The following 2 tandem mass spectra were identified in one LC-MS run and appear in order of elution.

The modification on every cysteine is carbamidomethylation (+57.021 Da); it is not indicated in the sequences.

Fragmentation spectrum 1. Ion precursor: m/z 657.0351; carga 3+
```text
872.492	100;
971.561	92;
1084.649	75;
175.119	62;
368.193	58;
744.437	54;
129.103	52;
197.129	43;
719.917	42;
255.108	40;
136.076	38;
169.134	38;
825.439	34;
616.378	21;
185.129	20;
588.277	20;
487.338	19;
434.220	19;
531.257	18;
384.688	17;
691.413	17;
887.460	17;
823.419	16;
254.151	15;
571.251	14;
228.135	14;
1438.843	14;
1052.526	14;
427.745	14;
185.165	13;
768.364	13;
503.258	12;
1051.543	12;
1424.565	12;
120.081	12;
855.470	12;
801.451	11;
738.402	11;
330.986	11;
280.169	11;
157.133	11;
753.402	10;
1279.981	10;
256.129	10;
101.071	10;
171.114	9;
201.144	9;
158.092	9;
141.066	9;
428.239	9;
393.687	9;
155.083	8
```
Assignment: [+26.0157]-LGGNYGPTVLVQQEALKR, 0.85
Modifications: an acetaldehyde adduct on the N-terminus
Calculated mass: 1968.0793 Da
Explained peaks: 101.07 (Q immonium); 136.08 (Y immonium); 155.08 (internal-GP); 157.13 (internal-AL-CO); 158.09 (y1-NH3); 169.13 (a2); 175.12 (y1); 185.13 (internal-AL); 197.13 (b2); 228.14 (internal-VQ); 254.15 (b3); 256.13 (internal-GPT); 368.19 (b4); 427.75 (y7-H2O++); 428.24 (y7-NH3++); 487.34 (y4); 503.26 (a5); 531.26 (b5); 571.25 (b6-NH3); 588.28 (b6); 616.38 (y5); 691.41 (y12++); 719.92 (y13++); 744.44 (y6); 768.36 (b8-H2O); 801.45 (y14++); 855.47 (y7-NH3); 872.49 (y7); 971.56 (y8); 1084.65 (y9); 1438.84 (y13)

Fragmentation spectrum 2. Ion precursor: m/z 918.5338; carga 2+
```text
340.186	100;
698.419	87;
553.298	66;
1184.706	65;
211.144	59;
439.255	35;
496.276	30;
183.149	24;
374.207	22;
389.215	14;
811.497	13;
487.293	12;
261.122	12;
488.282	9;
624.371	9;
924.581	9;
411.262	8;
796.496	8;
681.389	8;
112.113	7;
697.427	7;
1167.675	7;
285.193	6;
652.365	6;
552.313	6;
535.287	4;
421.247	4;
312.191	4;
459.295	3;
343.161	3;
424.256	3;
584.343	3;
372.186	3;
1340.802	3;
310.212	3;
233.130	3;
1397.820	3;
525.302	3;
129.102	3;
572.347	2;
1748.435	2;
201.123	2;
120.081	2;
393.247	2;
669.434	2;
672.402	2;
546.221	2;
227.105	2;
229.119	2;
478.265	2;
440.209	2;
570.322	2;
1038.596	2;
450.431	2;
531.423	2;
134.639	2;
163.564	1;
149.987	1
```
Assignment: [+26.0157]-IAEVGGVPYLLPLVNQK, 0.90
Modifications: an acetaldehyde adduct on the N-terminus
Calculated mass: 1835.0557 Da
Explained peaks: 112.11 (a1); 129.10 (y1-H2O); 183.15 (a2); 201.12 (internal-EV-CO); 211.14 (b2); 229.12 (internal-EV); 233.13 (internal-PY-CO); 261.12 (internal-PY); 310.21 (internal-PLV); 312.19 (a3); 340.19 (b3); 343.16 (internal-EVGG); 372.19 (y3-NH3); 374.21 (internal-PYL); 389.22 (y3); 411.26 (a4); 421.25 (b4-H2O); 424.26 (internal-PLVN); 439.26 (b4); 478.27 (b5-H2O); 487.29 (internal-PYLL); 488.28 (y4); 496.28 (b5); 525.30 (a6); 535.29 (b6-H2O); 552.31 (internal-PLVNQ); 553.30 (b6); 584.34 (y5-NH3); 624.37 (a7); 652.37 (b7); 681.39 (y6-NH3); 697.43 (internal-PYLLPL); 698.42 (y6); 811.50 (y7); 924.58 (y8); 1167.68 (y10-NH3); 1184.71 (y10); 1340.80 (y12); 1397.82 (y13)

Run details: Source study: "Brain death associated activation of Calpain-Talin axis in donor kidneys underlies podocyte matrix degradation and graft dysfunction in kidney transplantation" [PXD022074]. Sample from Homo sapiens. Recorded for this sample: run type: fraction series; material: kidney cortex biopsy, pooled; fraction: gel slice 16. Digestion: trypsin. MS/MS acquired on Q Exactive HF.